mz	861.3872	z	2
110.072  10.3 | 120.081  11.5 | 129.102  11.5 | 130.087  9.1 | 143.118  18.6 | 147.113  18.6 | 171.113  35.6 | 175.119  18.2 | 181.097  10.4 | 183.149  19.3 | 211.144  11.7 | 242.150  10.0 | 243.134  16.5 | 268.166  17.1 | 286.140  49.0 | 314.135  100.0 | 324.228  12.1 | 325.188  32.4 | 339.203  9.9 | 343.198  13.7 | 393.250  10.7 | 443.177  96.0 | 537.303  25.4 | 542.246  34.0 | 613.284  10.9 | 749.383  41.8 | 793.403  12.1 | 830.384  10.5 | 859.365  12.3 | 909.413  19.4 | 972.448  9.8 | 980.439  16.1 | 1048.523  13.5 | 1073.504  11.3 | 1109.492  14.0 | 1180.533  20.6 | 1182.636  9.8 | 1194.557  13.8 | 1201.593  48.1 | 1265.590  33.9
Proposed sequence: [Formyl]-GDLEVAEAC[Carbamidomethyl]PDGSFVK, probability 85%
Elemental formula: C73H112N18O28S | Error: -0.9 ppm | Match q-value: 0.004 | Measured neutral mass: 1720.760 Da | Residues whose order the peaks leave open: G1-L3, E7-A8, P10-D11, G12-S13, F14-V15
What each peak is: 120.081 [imm. F] | 129.102 [y1-H2O] | 130.087 [y1-NH3] | 143.118 [int. VA-CO] | 147.113 [y1] | 171.113 [int. VA] | 243.134 [int. LE] | 286.140 [a3] | 314.135 [b3] | 393.250 [y3] | 443.177 [b4] | 537.303 [y5] | 542.246 [b5] | 613.284 [b6] | 749.383 [y7] | 909.413 [y8] | 1109.492 [y10] | 1180.533 [y11]

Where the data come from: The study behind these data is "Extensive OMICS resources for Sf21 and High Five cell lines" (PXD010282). Species in the dataset: Spodoptera frugiperda and Trichoplusia ni. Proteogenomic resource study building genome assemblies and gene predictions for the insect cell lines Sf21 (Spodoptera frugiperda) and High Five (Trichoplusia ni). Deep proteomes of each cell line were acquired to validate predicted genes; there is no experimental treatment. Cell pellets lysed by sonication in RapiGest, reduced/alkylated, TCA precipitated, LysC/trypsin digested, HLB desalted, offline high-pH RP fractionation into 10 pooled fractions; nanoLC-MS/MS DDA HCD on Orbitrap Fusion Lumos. Enzyme: trypsin. Fragment m/z values are singly charged equivalents where a charge could be assigned, and as recorded otherwise.